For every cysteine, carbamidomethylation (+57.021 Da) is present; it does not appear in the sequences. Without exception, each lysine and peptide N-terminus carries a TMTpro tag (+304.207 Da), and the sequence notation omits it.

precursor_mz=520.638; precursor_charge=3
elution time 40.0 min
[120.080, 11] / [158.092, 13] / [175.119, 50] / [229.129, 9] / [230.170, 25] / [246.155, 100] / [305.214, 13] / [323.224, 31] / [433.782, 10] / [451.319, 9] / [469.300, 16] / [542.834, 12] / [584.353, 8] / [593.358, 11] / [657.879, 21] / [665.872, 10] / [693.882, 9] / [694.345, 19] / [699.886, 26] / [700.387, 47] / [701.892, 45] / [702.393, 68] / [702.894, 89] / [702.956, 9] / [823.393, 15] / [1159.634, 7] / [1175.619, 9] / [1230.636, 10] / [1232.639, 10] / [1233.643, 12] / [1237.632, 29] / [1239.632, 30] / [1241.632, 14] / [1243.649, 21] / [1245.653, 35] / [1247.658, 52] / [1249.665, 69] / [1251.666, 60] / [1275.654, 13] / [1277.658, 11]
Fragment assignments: 175.12: y1, 246.16: y2, 694.35: y6, 823.39: y7, 433.78: b2(2+), 469.30: b3(2+), 542.83: b4(2+), 593.36: b5(2+), 657.88: b6(2+), 158.09: y1-NH3, 229.13: y2-NH3, 584.35: b5-H2O(2+), 120.08: immonium F, 305.21: tag ion
Peptide call: KEAFTEAR
Est. probability: 99%
Alternative assignments: none
Modified residues: only the fixed ones | Molecular formula: C57[13C]14H116N14[15N]4O20 | Theoretical neutral mass: 1558.8964 Da | Intensity explained: 29% | Bonds covered: 7 of 7 | Protein: Integrin alpha-1 (ITGA1, P56199) | Protein positions: 259-266 | Observed mass: 1558.892 Da

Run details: Biological source: Homo sapiens. enzyme=trypsin. Spectra were recorded on Orbitrap Exploris 480 using HCD fragmentation.